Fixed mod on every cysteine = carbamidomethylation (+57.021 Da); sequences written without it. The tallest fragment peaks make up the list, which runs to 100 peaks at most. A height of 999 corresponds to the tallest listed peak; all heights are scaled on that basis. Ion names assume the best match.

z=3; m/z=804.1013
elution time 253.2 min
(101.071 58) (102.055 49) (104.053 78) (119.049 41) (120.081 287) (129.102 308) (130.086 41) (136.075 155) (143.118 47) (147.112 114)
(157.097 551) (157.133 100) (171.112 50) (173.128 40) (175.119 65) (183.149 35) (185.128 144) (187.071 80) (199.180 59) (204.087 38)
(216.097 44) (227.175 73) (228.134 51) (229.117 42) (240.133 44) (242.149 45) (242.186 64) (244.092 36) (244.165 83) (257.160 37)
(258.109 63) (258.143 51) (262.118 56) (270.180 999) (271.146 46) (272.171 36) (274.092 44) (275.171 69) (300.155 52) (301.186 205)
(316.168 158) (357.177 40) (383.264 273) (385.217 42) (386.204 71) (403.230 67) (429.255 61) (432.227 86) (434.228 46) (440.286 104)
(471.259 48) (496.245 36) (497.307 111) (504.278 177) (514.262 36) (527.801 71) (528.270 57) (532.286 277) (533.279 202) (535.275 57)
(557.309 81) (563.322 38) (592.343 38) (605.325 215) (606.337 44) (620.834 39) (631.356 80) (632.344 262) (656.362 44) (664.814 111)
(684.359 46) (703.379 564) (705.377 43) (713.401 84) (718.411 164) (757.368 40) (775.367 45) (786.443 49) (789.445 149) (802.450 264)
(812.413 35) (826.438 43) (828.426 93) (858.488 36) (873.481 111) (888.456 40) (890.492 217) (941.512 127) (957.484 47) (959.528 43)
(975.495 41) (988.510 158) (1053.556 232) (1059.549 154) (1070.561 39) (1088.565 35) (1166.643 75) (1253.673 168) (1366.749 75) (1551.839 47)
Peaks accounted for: y1 +K 147.112, y2 +Q 275.171, y3 +Q 403.230, y4 +T 504.278, y5 +T 605.325, y6 +L 718.411, y7 +A 789.445, y8 +T 890.492, y9 +Y 1053.556, y10 +L 1166.643, y11 +S 1253.673, y12 +L 1366.749, y15 +GGA 1551.839, b1 +[+43.0058]-I 157.097, b2 +I 270.180, b3 +L 383.264, b4 +G 440.286, b5 +G 497.307, y1-NH3 130.086, y2-H2O 257.160, y2-NH3 258.143, y3-H2O 385.217, y3-NH3 386.204, b7-H2O 713.401, a1 129.102, a2 242.186, internal LG-CO 143.118, internal AL-CO 157.133, internal LG 171.112, internal AL 185.128, internal IL-CO 199.180, internal SQ 216.097, internal IL 227.175, internal LGG 228.134, internal GAL 242.149, internal GGF 262.118, immonium Q 101.071, immonium F 120.081, immonium Y 136.075
Hits: {"[+43.0058]-IILGGFSQGGALSLYTALTTQQK": "99%"}
Source protein: Acyl-protein thioesterase 1 (LYPLA1, O75608); Position in protein: 113-135; Organism: Homo sapiens; Observed mass: 2409.282 Da

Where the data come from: Sample species: Homo sapiens. Recorded for this sample: material: cell line; strain: 59M. Digestion of the proteins employed trypsin. Fragmentation technique: HCD.